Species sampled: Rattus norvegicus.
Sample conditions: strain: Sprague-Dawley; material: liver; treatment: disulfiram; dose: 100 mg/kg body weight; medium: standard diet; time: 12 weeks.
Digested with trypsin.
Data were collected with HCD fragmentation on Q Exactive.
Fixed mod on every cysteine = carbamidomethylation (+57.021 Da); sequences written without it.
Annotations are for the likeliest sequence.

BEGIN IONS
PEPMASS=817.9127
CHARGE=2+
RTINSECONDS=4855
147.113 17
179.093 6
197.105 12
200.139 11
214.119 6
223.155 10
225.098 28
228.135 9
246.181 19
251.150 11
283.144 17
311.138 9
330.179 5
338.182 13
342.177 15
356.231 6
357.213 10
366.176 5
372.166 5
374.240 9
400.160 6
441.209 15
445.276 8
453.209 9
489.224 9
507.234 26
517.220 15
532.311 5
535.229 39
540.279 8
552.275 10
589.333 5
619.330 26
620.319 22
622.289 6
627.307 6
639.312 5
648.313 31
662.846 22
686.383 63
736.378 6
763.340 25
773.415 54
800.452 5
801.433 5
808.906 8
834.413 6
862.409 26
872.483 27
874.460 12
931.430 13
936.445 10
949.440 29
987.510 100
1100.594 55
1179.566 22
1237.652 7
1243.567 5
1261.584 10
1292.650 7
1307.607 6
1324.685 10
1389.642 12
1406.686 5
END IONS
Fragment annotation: 147.113 is y1, 246.181 is y2, 374.240 is y3, 445.276 is y4, 532.311 is y5, 589.333 is y6, 686.383 is y7, 773.415 is y8, 872.483 is y9, 987.510 is y10, 1100.594 is y11, 1237.652 is y12, 619.330 is y12 2+, 1324.685 is y13, 662.846 is y13 2+, 736.378 is y14 2+, 311.138 is b2, 535.229 is b4, 648.313 is b5, 763.340 is b6, 862.409 is b7, 949.440 is b8, 1261.584 is b12, 1389.642 is b13, 356.231 is y3-H2O, 357.213 is y3-NH3, 517.220 is b4-H2O, 931.430 is b8-H2O, 1243.567 is b12-H2O, 622.289 is b12-H2O 2+, 283.144 is a2, 507.234 is a4, 620.319 is a5, 834.413 is a7, 808.906 is prec-H2O 2+, 197.105 is int(SH-CO), 200.139 is int(QV-CO), 223.155 is int(HI-CO), 225.098 is int(SH), 228.135 is int(QV), 251.150 is int(HI), 338.182 is int(SHI), 366.176 is int(HID), 372.166 is int(FSH), 441.209 is int(PGSAQ), 453.209 is int(SHID), 540.279 is int(PGSAQV)
What it could be:
#1 YFSHIDVSPGSAQVK | near certain, 99%
Mods: none
Chemical formula: C74H111N19O23
Error: +0.5 ppm
Explained intensity: 86%
Backbone bonds with an ion: 14 of 14
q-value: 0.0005
Cleavage: one end was not made by the enzyme
Order not shown by the fragments: none